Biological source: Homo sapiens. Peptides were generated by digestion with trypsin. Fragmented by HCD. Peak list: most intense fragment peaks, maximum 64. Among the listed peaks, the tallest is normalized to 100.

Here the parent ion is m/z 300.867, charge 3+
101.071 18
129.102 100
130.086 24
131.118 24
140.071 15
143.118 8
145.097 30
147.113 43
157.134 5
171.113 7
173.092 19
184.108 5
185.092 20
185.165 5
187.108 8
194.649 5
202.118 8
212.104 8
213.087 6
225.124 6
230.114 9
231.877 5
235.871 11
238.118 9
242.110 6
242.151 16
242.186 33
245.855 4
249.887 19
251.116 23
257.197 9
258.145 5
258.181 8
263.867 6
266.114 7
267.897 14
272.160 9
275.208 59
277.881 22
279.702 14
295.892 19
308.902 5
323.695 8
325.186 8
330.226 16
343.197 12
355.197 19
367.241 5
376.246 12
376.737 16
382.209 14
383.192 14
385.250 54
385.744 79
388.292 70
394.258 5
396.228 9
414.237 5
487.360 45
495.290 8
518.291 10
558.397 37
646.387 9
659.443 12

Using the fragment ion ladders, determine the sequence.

A precursor at m/z 300.867 with charge 3+ means a neutral mass of 899.579 Da.

y series | from C-terminus | start H2O + H+ (19.018):
y1 147.113: +128.095 = K
y2 275.208: +128.095 = K
y3 388.292: +113.084 = L/I
y4 487.360: +99.068 = V
y5 558.397: +71.037 = A
y6 659.443: +101.046 = T
Last y ion to whole peptide (MH+): 241.14 = a gap that fits L/I + Q (order open)

b series from the N-terminal end, starting value H+ (1.007):
b2 242.151: +241.144 = a gap that fits L/I + Q (order open)
b3 343.197: +101.046 = T
b4 414.237: +71.040 = A

Putting the steps together: [gap 241.144]TAVLKK. This is not a full sequence. L is written for L/I.

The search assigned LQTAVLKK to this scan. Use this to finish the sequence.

LQ weighs 241.143, for the gap of 241.144.
Calculated mass 899.580 Da; observed 899.579 Da.

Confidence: high, 99%
Annotation: imm. Q 101.071, y1-H2O 129.102, y1-NH3 130.086, int. AV-CO 143.118, int. TA-CO 145.097, y1 147.113, int. AV 171.113, int. TA 173.092, y3(2+) 194.649, int. QT-CO 202.118, int. QT-H2O 212.104, b2-NH3 225.124, int. QT 230.114, b2 242.151, int. LK 242.186, y2-H2O 257.197, y2-NH3 258.181, int. TAV 272.160, y2 275.208, y5(2+) 279.702, b3-H2O 325.186, y6(2+) 330.226, b3 343.197, y7-H2O(2+) 385.250, y7-NH3(2+) 385.744, y3 388.292, y7(2+) 394.258, b4-H2O 396.228, b4 414.237, y4 487.360, b5-H2O 495.290, y5 558.397, y6 659.443